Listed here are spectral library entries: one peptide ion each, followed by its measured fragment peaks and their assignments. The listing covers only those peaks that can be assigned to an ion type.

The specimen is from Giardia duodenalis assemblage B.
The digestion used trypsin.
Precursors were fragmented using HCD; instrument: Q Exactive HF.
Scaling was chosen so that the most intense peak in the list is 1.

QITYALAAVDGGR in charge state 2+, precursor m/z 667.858
101.071   0.213 = a_1
136.076   0.807 = imm. Y
175.119   0.310 = y_1
207.112   0.141 = YA-CO internal
214.155   0.954 = a_2
224.139   0.186 = b_2-H2O
235.106   0.110 = YA internal
242.149   0.343 = b_2
289.161   0.667 = y_3
325.186   0.209 = b_3-H2O
326.171   0.200 = b_3-NH3
343.199   0.109 = b_3
404.187   0.111 = y_4
489.233   0.253 = b_4-NH3
503.259   0.152 = y_5
559.288   0.134 = b_5-H2O
560.272   0.208 = b_5-NH3
574.294   0.387 = y_6
645.330   0.758 = y_7
658.852   0.312 = parent-H2O 2+
758.415   0.629 = y_8
829.453   0.590 = y_9
992.512   0.391 = y_10
1093.565   1.000 = y_11
ID confidence: very high, 99%

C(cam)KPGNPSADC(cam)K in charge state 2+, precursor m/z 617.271
101.108   0.012 = imm. K
129.102   1.000 = y_1-H2O
130.087   0.027 = y_1-NH3
133.043   0.217 = a_1
147.113   0.055 = y_1
155.081   0.035 = PG internal
269.125   0.067 = PGN internal
271.122   0.409 = b_2-H2O
272.105   0.374 = b_2-NH3
289.133   0.349 = b_2
307.143   0.286 = y_2
366.180   0.013 = PGNP internal
371.155   0.032 = PSAD internal
386.184   0.010 = b_3
422.171   0.039 = y_3
453.209   0.014 = PGNPS internal
473.209   0.090 = y_9 2+
493.208   0.037 = y_4
537.257   0.039 = y_10 2+
540.222   0.032 = b_5-NH3
557.253   0.019 = b_5
580.242   0.014 = y_5
608.759   0.051 = parent-NH3 2+
659.284   0.024 = y_6-H2O
677.293   0.231 = y_6
791.334   0.039 = y_7
848.356   0.056 = y_8
910.373   0.018 = b_9-NH3
927.399   0.124 = b_9
945.410   0.885 = y_9
ID confidence: very high, 99%

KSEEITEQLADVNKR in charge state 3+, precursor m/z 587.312
173.091   0.102 = b_3 2+
175.119   0.744 = y_1
346.121   0.101 = SEE internal
351.696   0.199 = y_6 2+
409.196   0.104 = b_7 2+
417.259   0.139 = y_3
516.328   0.317 = y_4
569.285   0.226 = b_5-H2O
581.629   0.105 = parent-NH3 3+
631.352   0.535 = y_5
670.344   0.153 = b_6-H2O
688.356   0.135 = b_6
702.389   1.000 = y_6
815.473   0.430 = y_7
816.421   0.214 = y_14 2+
817.388   0.363 = b_7
926.490   0.118 = y_8-NH3
928.414   0.116 = b_8-NH3
943.539   0.172 = y_8
945.451   0.399 = b_8
ID confidence: very high, 99%

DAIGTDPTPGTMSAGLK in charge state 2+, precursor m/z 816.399
129.102   0.128 = y_1-H2O
130.086   0.048 = y_1-NH3
147.113   0.070 = y_1
157.133   0.045 = AI-CO internal
159.076   0.102 = a_2
171.113   0.090 = IG internal
185.128   0.039 = AI internal
187.071   0.237 = b_2
199.108   0.087 = PT internal
213.086   0.040 = DP internal
272.160   0.114 = a_3
282.144   0.034 = b_3-H2O
300.155   0.202 = b_3
314.135   0.044 = TDP internal
317.216   0.047 = y_3
357.177   0.091 = b_4
387.187   0.235 = IGTD internal
388.255   0.050 = y_4
431.230   0.117 = y_9 2+
440.214   0.055 = b_5-H2O
475.287   0.095 = y_5
521.272   0.036 = y_11-H2O 2+
530.275   0.082 = y_11 2+
555.239   0.063 = b_6-H2O
573.251   0.047 = b_6
606.327   0.061 = y_6
707.375   0.044 = y_7
807.396   0.050 = parent-H2O 2+
861.449   0.784 = y_9
944.477   0.064 = y_10-H2O
962.496   0.108 = y_10
1059.548   1.000 = y_11
1174.579   0.181 = y_12
1275.613   0.051 = y_13
1314.627   0.048 = y_14-H2O
1332.647   0.224 = y_14
ID confidence: very high, 99%